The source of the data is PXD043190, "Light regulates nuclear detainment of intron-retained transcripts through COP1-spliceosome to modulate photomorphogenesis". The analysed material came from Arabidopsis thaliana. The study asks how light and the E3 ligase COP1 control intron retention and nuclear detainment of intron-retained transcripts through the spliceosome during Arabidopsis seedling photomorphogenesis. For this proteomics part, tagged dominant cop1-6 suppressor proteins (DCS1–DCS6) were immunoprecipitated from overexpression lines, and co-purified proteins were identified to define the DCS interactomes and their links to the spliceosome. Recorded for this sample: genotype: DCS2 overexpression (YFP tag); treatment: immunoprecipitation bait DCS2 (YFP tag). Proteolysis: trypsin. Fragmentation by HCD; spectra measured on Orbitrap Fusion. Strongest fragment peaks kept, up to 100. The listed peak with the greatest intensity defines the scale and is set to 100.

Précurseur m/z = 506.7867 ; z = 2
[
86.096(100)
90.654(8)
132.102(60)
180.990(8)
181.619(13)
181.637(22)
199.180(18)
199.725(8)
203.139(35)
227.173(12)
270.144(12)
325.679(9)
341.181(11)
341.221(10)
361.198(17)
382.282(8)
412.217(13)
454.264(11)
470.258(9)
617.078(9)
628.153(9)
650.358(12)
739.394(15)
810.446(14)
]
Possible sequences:
1) IINEPTAAAI, 0.50
2) IINEPTAAAL, 0.50
Neutral mass: 1011.559 Da
Fragment ions (top candidate):
ion	m/z
immonium L/I	86.096
y1	132.102
y2	203.139
a2	199.180
b7	739.394
b8	810.446
int(PTAAA)	412.217
b6-18	650.358
int(PTA)	270.144
b2	227.173
int(PTAA)	341.181
b3	341.221
b4	470.258